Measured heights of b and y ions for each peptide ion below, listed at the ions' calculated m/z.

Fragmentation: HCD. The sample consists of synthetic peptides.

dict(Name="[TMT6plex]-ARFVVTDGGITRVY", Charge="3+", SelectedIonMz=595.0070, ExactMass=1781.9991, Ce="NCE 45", ions=[(182.08, 0.153, "y1"), (229.16, 0.800, "b2^2"), (281.15, 0.118, "y2"), (301.21, 0.212, "b1"), (302.69, 0.165, "b3^2"), (352.23, 0.235, "b4^2"), (437.25, 0.094, "y3"), (452.28, 0.106, "b6^2"), (509.80, 0.682, "b7^2"), (538.30, 0.459, "y4"), (566.82, 0.635, "b9^2"), (604.38, 0.082, "b3"), (623.36, 0.094, "b10^2"), (673.89, 0.082, "b11^2"), (703.45, 0.082, "b4"), (765.43, 1.000, "y7"), (880.45, 0.247, "y8"), (981.50, 0.153, "y9"), (1080.57, 0.094, "y10"), (1132.63, 0.188, "b9")])

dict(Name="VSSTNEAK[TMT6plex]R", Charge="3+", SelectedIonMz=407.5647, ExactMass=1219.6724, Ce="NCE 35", ions=[(175.12, 0.050, "y1"), (187.11, 0.040, "b2"), (302.21, 0.040, "y3^2"), (366.73, 0.010, "y4^2"), (423.75, 0.040, "y5^2"), (474.28, 0.070, "y6^2"), (517.79, 0.510, "y7^2"), (561.31, 1.000, "y8^2")])

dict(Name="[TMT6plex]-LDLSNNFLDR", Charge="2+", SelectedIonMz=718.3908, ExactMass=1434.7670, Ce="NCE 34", ions=[(175.12, 1.000, "y1"), (290.15, 0.050, "y2"), (343.25, 0.220, "b1"), (403.23, 0.030, "y3"), (458.28, 0.590, "b2"), (550.30, 0.030, "y4"), (571.37, 0.120, "b3"), (658.40, 0.080, "b4"), (664.34, 0.030, "y5"), (772.44, 0.080, "b5"), (778.38, 0.020, "y6"), (865.42, 0.060, "y7"), (886.48, 0.130, "b6"), (978.50, 0.220, "y8"), (1033.55, 0.080, "b7"), (1093.53, 0.130, "y9"), (1146.64, 0.030, "b8"), (1261.66, 0.180, "b9")])

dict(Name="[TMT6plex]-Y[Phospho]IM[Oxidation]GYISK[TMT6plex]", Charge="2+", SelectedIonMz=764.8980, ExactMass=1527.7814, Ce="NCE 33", ions=[(376.28, 0.730, "y1"), (463.31, 1.000, "y2"), (473.20, 0.920, "b1"), (576.39, 0.510, "y3"), (586.28, 0.510, "b2"), (739.46, 0.240, "y4"), (790.34, 0.110, "b4"), (796.48, 0.670, "y5"), (943.51, 0.160, "y6"), (953.40, 0.180, "b5"), (1056.60, 0.160, "y7"), (1066.49, 0.140, "b6"), (1153.52, 0.040, "b7")])

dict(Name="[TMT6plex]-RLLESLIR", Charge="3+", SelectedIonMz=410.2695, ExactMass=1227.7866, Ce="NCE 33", ions=[(175.12, 1.000, "y1"), (193.64, 0.280, "b1^2"), (201.15, 0.030, "y3^2"), (250.18, 0.040, "b2^2"), (288.20, 0.290, "y2"), (306.72, 0.070, "b3^2"), (371.24, 0.310, "b4^2"), (386.27, 0.030, "b1"), (401.29, 0.270, "y3"), (414.76, 0.800, "b5^2"), (471.30, 0.970, "b6^2"), (488.32, 0.950, "y4"), (527.84, 0.350, "b7^2"), (617.36, 0.630, "y5"), (730.45, 0.170, "y6"), (741.48, 0.040, "b4"), (828.51, 0.120, "b5"), (843.53, 0.120, "y7"), (941.60, 0.170, "b6")])

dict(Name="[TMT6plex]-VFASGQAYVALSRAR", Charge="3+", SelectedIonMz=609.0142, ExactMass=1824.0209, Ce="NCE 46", ions=[(175.12, 0.630, "y1"), (201.63, 0.010, "y3^2"), (245.15, 0.010, "y4^2"), (246.16, 0.210, "y2"), (301.69, 0.030, "y5^2"), (329.24, 0.860, "b1"), (386.74, 0.080, "y7^2"), (402.26, 0.040, "y3"), (468.27, 0.070, "y8^2"), (476.31, 0.950, "b2"), (489.29, 0.100, "y4"), (503.79, 0.040, "y9^2"), (547.34, 1.000, "b3"), (596.33, 0.050, "y11^2"), (602.37, 0.110, "y5"), (634.38, 0.870, "b4"), (639.85, 0.040, "y12^2"), (673.41, 0.350, "y6"), (675.37, 0.030, "y13^2"), (691.40, 0.670, "b5"), (748.90, 0.060, "y14^2"), (772.48, 0.130, "y7"), (790.44, 0.030, "b13^2"), (819.46, 0.860, "b6"), (890.49, 0.390, "b7"), (935.54, 0.070, "y8"), (1006.58, 0.060, "y9"), (1053.56, 0.050, "b8"), (1134.64, 0.010, "y10"), (1191.66, 0.020, "y11"), (1223.66, 0.020, "b10"), (1278.69, 0.030, "y12"), (1349.73, 0.020, "y13")])

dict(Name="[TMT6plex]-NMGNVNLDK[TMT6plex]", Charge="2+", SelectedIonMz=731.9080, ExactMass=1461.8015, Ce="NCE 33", ions=[(344.21, 0.320, "b1"), (376.28, 1.000, "y1"), (475.25, 0.150, "b2"), (491.30, 0.130, "y2"), (532.28, 0.090, "b3"), (604.39, 0.110, "y3"), (646.32, 0.210, "b4"), (718.43, 0.250, "y4"), (745.39, 0.150, "b5"), (817.50, 0.080, "y5"), (859.43, 0.160, "b6"), (972.51, 0.100, "b7"), (988.56, 0.170, "y7"), (1087.54, 0.340, "b8"), (1119.60, 0.110, "y8")])

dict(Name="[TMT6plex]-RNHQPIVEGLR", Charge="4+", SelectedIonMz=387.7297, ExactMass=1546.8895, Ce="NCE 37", ions=[(175.12, 0.279, "y1"), (193.64, 0.005, "b1^2"), (213.13, 0.018, "b3^3"), (250.66, 0.050, "b2^2"), (255.82, 0.149, "b4^3"), (288.17, 0.027, "b5^3"), (288.20, 0.032, "y2"), (319.19, 0.450, "b3^2"), (345.22, 0.279, "y3"), (383.22, 1.000, "b4^2"), (431.75, 0.279, "b5^2"), (474.27, 0.387, "y4"), (488.29, 0.135, "b6^2"), (500.31, 0.041, "b2"), (537.82, 0.009, "b7^2"), (573.34, 0.275, "y5"), (637.37, 0.086, "b3"), (686.42, 0.009, "y6"), (765.43, 0.041, "b4")])

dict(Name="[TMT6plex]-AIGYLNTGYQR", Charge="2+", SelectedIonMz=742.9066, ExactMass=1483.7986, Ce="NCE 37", ions=[(175.12, 0.810, "y1"), (301.21, 1.000, "b1"), (303.18, 0.080, "y2"), (414.29, 0.450, "b2"), (471.31, 0.380, "b3"), (523.26, 0.140, "y4"), (624.31, 0.330, "y5"), (634.38, 0.610, "b4"), (738.35, 0.120, "y6"), (747.46, 0.420, "b5"), (851.44, 0.150, "y7"), (861.50, 0.280, "b6"), (962.55, 0.110, "b7"), (1014.50, 0.130, "y8"), (1019.57, 0.250, "b8"), (1071.52, 0.590, "y9"), (1182.64, 0.120, "b9"), (1184.61, 0.450, "y10")])

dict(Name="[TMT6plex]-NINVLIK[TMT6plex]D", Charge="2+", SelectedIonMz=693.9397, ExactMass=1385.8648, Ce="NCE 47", ions=[(344.21, 1.000, "b1"), (457.30, 0.300, "b2"), (491.30, 0.260, "y2"), (571.34, 0.800, "b3"), (604.39, 0.120, "y3"), (670.41, 0.310, "b4"), (717.47, 0.070, "y4"), (783.49, 0.160, "b5"), (816.54, 0.020, "y5"), (896.58, 0.020, "b6"), (930.58, 0.020, "y6")])

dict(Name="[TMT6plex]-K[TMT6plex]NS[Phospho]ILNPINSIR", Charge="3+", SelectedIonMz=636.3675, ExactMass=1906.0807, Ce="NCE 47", ions=[(175.12, 1.000, "y1"), (288.20, 0.150, "y2"), (294.22, 0.320, "b1^2"), (351.24, 0.400, "b2^2"), (375.24, 0.170, "y3"), (434.74, 0.020, "b3^2"), (489.28, 0.260, "y4"), (547.82, 0.050, "b5^2"), (602.36, 0.120, "y5"), (604.84, 0.110, "b6^2"), (699.41, 0.450, "y6"), (701.47, 0.100, "b2"), (813.46, 0.170, "y7"), (926.54, 0.140, "y8"), (1039.63, 0.050, "y9")])

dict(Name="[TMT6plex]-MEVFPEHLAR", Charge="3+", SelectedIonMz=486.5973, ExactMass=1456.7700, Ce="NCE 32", ions=[(175.12, 0.120, "y1"), (246.16, 0.090, "y2"), (248.65, 0.240, "y4^2"), (313.17, 0.020, "y5^2"), (359.24, 0.200, "y3"), (361.21, 0.080, "b1"), (361.70, 0.350, "y6^2"), (435.24, 0.040, "y7^2"), (490.25, 0.730, "b2"), (496.30, 0.450, "y4"), (550.28, 0.020, "b7^2"), (589.32, 1.000, "b3"), (625.34, 0.240, "y5"), (722.39, 0.740, "y6"), (736.39, 0.410, "b4"), (869.46, 0.050, "y7"), (962.49, 0.070, "b6")])